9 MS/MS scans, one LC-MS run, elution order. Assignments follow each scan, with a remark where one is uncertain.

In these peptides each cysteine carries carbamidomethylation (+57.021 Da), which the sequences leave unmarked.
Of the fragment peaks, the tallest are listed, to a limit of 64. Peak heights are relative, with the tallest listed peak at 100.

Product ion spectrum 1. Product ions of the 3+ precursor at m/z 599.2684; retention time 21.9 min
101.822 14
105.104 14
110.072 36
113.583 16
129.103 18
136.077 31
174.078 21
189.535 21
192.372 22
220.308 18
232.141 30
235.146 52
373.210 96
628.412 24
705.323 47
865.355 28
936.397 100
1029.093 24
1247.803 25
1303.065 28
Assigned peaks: none made
Match: unidentified

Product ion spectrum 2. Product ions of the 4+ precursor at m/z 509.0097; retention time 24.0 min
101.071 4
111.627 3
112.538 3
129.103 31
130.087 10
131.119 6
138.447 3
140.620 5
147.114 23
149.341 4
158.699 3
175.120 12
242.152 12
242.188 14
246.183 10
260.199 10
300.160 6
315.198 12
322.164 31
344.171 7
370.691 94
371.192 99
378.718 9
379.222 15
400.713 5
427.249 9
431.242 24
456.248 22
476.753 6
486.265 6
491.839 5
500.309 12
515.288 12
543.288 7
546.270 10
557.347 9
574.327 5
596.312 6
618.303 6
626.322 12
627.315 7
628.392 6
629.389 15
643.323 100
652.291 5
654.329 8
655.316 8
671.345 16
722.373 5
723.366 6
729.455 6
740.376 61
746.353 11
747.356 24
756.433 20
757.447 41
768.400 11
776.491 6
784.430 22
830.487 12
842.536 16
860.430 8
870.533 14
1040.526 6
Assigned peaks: none made
Match: unassigned

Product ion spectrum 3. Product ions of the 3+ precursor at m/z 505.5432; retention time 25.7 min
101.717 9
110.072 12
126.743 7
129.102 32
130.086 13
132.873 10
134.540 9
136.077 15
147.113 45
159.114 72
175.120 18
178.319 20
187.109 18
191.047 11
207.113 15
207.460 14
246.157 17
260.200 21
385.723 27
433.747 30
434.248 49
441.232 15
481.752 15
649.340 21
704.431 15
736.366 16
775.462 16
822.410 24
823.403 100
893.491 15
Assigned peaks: none made
Match: no reliable match

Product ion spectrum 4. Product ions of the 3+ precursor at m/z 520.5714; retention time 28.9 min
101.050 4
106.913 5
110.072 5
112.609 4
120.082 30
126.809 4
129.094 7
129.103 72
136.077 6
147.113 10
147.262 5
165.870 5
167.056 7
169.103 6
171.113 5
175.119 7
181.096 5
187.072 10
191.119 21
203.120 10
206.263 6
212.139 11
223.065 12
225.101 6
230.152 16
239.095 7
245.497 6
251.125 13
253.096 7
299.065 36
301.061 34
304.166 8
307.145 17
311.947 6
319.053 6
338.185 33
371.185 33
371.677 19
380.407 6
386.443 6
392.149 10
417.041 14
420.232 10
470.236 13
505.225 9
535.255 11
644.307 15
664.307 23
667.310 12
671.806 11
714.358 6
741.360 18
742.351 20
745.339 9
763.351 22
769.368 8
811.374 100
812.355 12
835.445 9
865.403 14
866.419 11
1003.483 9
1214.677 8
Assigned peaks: none made
Match: none found

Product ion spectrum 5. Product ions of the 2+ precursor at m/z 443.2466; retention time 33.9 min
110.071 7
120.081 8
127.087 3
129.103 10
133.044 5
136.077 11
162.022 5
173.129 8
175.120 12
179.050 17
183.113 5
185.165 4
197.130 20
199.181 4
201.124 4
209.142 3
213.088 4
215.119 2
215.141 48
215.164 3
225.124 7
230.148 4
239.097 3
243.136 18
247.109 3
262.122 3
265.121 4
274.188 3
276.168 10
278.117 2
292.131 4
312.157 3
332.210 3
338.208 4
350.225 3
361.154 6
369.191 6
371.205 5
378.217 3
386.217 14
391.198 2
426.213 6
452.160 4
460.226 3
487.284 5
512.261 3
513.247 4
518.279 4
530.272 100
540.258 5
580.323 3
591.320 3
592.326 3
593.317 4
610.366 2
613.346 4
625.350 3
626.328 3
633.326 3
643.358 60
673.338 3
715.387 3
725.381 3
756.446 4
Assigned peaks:
  175.120 y1 +R
  386.217 y3 +PN
  530.272 y5 +SG
  643.358 y6 +L
  756.446 y7 +L
  243.136 b2 +EL
  369.191 y3-NH3
  426.213 y4-NH3
  512.261 y5-H2O
  513.247 y5-NH3
  625.350 y6-H2O
  626.328 y6-NH3
  225.124 b2-H2O
  338.208 b3-H2O
  215.141 a2
  173.129 int(LS-CO)
  183.113 int(LS-H2O)
  201.124 int(LS)
Match: ELLSGPNR
Confidence: good

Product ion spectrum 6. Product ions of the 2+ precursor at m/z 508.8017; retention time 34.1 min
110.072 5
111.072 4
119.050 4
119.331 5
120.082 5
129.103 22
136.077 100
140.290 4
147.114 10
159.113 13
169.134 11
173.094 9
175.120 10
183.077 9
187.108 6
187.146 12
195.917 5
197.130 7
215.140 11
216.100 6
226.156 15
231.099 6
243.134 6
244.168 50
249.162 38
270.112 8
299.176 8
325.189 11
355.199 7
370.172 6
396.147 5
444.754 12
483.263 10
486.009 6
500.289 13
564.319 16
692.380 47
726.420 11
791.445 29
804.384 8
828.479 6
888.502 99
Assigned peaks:
  175.120 y1 +R
  564.319 y4 +IFE
  692.380 y5 +Q
  791.445 y6 +V
  888.502 y7 +P
  444.754 y7^2
  226.156 b2 +KP
  500.289 p-NH3^2
  325.189 int(PVQ)
  120.082 imm. F
Match: KPVQIFER
Confidence: good

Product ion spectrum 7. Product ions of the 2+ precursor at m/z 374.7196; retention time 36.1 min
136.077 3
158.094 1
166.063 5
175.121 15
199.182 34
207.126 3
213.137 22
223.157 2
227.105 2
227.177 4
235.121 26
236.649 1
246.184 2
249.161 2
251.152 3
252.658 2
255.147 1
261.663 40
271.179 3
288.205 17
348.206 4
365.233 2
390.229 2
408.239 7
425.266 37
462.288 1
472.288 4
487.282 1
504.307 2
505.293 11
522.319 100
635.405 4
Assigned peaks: none made
Match: unknown

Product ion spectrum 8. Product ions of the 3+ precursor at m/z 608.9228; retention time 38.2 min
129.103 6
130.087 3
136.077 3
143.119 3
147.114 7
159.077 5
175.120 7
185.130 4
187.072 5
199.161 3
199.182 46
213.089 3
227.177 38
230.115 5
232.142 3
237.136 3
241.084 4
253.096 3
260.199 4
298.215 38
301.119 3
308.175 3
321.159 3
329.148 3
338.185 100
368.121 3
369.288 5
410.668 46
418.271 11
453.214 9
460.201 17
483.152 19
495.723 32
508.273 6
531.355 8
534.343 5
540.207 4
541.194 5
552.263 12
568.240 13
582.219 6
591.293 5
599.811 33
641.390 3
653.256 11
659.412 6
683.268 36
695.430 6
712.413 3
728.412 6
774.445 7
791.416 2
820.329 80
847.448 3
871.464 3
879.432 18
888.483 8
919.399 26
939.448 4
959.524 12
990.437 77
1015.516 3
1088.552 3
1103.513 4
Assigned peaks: none made
Match: unknown

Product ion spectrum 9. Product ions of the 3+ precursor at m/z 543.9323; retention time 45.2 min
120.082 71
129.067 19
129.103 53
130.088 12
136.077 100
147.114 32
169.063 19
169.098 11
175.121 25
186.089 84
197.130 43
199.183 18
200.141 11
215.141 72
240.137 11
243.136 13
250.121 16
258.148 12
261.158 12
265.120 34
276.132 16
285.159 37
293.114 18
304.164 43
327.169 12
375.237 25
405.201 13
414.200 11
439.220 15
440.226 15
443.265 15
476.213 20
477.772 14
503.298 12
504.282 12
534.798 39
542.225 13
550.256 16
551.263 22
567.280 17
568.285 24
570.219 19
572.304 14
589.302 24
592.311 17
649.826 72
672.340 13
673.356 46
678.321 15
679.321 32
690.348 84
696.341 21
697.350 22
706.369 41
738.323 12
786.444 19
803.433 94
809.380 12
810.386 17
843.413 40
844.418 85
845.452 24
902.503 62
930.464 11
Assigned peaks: none made
Match: none found

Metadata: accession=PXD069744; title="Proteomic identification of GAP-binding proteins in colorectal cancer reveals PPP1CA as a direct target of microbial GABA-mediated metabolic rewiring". organism=Homo sapiens. The protein sample was treated with trypsin for digestion. Instrument: Orbitrap Fusion Lumos (fragmentation by HCD).